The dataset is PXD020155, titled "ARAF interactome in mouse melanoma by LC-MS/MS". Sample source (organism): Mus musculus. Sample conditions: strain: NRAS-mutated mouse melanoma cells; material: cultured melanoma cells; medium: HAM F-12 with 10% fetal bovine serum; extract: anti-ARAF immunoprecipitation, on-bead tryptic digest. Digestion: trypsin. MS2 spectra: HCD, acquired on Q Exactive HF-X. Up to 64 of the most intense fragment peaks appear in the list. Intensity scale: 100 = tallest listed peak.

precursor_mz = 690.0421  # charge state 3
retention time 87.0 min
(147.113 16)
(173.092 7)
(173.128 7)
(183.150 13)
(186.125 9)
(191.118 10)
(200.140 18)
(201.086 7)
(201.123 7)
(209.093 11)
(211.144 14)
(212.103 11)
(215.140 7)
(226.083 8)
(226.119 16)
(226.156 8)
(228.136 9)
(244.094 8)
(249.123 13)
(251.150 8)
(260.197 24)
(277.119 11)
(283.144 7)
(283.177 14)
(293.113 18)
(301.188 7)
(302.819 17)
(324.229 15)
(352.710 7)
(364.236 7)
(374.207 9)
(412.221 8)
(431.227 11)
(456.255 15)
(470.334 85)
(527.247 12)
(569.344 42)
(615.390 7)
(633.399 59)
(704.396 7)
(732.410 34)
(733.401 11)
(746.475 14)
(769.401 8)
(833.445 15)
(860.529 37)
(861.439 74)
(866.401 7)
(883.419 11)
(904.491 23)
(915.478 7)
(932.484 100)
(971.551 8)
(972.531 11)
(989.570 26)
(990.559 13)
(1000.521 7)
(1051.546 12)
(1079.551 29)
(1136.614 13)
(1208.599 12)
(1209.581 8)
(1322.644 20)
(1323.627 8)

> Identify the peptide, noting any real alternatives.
{"VRAEIYEAFENIYPILK": "99%"}

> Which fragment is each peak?
932.484 → b8
470.334 → y4
861.439 → b7
633.399 → y5
569.344 → b5
860.529 → y7
732.410 → b6
1079.551 → b9
989.570 → y8
260.197 → y2
904.491 → a8
1322.644 → b11
200.140 → int NI-CO
293.113 → int YE
147.113 → y1
456.255 → b4
324.229 → int PIL
746.475 → y6
211.144 → int PI
249.123 → int FE-CO
183.150 → int PI-CO
1208.599 → b10
431.227 → b7(2+)
277.119 → int FE
972.531 → y8-NH3
228.136 → int NI
374.207 → int IYP
971.551 → y8-H2O
226.083 → int EN-H2O
244.094 → int EN
201.086 → int AE
173.092 → int AE-CO

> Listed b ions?
b4, b5, b6, b7, b8, b9, b10 and b11.

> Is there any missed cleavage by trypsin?
Missed sites: 1, after R2.

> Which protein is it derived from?
TATA-box-binding protein (Tbp, P29037), residues 294 to 310.